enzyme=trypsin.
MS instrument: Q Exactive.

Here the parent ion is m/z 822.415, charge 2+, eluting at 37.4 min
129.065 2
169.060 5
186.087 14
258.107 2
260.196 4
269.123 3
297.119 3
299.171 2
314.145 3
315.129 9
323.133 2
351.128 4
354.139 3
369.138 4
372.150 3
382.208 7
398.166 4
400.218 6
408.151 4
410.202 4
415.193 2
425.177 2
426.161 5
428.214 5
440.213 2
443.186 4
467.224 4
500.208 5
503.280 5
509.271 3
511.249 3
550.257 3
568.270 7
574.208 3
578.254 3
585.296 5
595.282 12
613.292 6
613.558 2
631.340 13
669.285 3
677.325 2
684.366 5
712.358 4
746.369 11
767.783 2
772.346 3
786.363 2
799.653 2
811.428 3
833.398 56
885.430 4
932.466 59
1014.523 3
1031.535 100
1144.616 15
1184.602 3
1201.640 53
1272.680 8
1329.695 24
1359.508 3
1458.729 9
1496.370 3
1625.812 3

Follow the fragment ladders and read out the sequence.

Precursor m/z 822.415 at 2+ works out to 1642.815 Da neutral mass.

For the y series, read from the C-terminus and start from water plus a proton (19.018):
y2 260.196: +241.178 = a gap, perhaps K + L/I
y4 503.280: +243.084 = a gap, perhaps D + Q, or E + N, or G + W
y5 631.340: +128.060 = Q
y6 746.369: +115.029 = D
y7 833.398: +87.029 = S
y8 932.466: +99.068 = V
y9 1031.535: +99.069 = V
y10 1144.616: +113.081 = L/I
y11 1201.640: +57.024 = G
y12 1272.680: +71.040 = A
y13 1329.695: +57.015 = G
y14 1458.729: +129.034 = E
Beyond the last y ion, up to the whole peptide (MH+): 185.09 = a gap, perhaps A + N, or G + Q

The b series is read from the N-terminus and starts from a proton (1.007):
b2 186.087: +185.080 = a gap, perhaps A + N, or G + Q
b3 315.129: +129.042 = E
b4 372.150: +57.021 = G
b5 443.186: +71.036 = A
b6 500.208: +57.022 = G
b7 613.292: +113.084 = L/I
b8 712.358: +99.066 = V
b9 811.428: +99.070 = V

These singly charged ions give only part of the sequence: <185.080>EGAGLVVSDQ<243.084><241.178>. Leu and Ile weigh the same, so both are written L.

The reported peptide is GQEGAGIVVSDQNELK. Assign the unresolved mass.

GQ accounts for the 185.080 gap (calc. 185.080).
NE accounts for the 243.084 gap (calc. 243.086).
LK accounts for the 241.178 gap (calc. 241.179).
Whole peptide: calculated 1642.816 Da, measured 1642.815.

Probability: 99%
Fragment annotation:
129.065,internal GA
169.060,b2-NH3
186.087,b2
258.107,internal QE
260.196,y2
297.119,b3-H2O
299.171,internal GAGI
315.129,b3
354.139,b4-H2O
372.150,b4
415.193,a5
425.177,b5-H2O
426.161,b5-NH3
443.186,b5
500.208,b6
503.280,y4
585.296,a7
595.282,b7-H2O
613.292,b7
631.340,y5
684.366,a8
712.358,b8
746.369,y6
811.428,b9
833.398,y7
932.466,y8
1031.535,y9
1144.616,y10
1184.602,y11-NH3
1201.640,y11
1272.680,y12
1329.695,y13
1458.729,y14